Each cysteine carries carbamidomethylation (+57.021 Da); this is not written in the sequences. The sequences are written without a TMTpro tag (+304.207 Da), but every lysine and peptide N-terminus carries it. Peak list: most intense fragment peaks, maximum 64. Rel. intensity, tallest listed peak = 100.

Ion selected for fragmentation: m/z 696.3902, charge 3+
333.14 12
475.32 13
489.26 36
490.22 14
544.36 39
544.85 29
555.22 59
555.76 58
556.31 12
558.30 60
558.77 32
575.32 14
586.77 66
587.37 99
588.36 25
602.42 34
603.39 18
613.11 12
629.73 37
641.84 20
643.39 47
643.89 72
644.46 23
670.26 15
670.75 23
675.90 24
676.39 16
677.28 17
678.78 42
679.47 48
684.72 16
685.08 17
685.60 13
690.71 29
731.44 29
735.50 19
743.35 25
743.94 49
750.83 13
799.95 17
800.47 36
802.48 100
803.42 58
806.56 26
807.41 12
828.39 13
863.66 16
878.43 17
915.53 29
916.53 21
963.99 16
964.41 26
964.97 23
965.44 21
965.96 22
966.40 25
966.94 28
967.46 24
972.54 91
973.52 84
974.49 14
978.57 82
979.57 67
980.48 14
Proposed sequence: AVLFAGDHGIAELGVSAR (confident, 99%)
PTMs: only the fixed ones
Chemical formula: C87[13C]7H152N24[15N]2O27
Monoisotopic mass: 2086.1496 Da
Precursor mass error: -0.4 ppm
Matched intensity: 46%
Bonds covered: 13 of 17
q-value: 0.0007
Neutral mass: 2086.149 Da
Residues the ladder does not order: A1-V2, L3-F4, S16-R18
Matched peaks: {"y8": 802.48, "y10": 972.54, "b7": 978.57, "b9(2+)": 586.77, "b8(2+)": 558.30, "y11(2+)": 555.22, "y8 iso1": 803.42, "b10(2+)": 643.39, "b11(2+)": 678.78, "y5": 489.26, "y6": 602.42, "y7": 731.44, "parent-H2O(3+)": 690.71, "y9": 915.53, "b5": 806.56, "b12(2+)": 743.35, "y9 iso1": 916.53, "b4": 735.50, "y6 iso1": 603.39, "b13(2+)": 799.95, "y5 iso1": 490.22, "b14(2+)": 828.39, "b2": 475.32, "y12(2+)": 613.11, "b5 iso1": 807.41, "y3": 333.14}

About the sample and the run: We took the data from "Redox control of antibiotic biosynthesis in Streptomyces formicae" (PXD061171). Organism of origin: Streptomyces formicae. Sample conditions: material: whole-cell biomass; medium: SFM agar; time: 5 days growth. The peptides result from digestion with trypsin. Measured on Orbitrap Eclipse (CID). Fragments were measured at unit resolution, so match them within 0.5 m/z.